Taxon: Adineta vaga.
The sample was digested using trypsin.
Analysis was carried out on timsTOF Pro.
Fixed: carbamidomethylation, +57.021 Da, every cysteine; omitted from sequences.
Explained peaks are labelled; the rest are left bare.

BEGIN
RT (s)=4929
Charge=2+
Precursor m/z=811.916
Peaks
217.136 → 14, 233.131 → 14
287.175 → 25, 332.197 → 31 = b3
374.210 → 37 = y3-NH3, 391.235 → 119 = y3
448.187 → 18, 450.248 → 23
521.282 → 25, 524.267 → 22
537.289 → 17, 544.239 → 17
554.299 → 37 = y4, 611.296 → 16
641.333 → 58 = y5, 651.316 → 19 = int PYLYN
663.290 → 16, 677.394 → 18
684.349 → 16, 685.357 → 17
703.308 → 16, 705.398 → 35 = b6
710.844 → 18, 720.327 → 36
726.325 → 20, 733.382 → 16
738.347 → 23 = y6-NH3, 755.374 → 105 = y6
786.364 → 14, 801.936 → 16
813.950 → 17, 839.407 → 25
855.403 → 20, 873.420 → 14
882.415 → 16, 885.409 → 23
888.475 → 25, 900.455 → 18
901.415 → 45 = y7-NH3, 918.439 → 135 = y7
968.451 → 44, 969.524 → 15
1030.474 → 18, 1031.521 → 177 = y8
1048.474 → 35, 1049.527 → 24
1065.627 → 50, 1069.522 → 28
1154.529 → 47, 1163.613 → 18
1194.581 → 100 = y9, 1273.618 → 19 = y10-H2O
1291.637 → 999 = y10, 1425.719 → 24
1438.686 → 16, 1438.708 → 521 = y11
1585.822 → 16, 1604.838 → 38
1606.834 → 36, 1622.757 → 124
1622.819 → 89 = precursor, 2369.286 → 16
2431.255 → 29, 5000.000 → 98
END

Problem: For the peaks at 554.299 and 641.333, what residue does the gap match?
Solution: Gap: 87.034 | Match: serine (S) | Residue mass: 87.032

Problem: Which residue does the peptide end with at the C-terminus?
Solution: Lysine, K.

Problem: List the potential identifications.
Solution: IAFPYLYNSYPFK [0.99]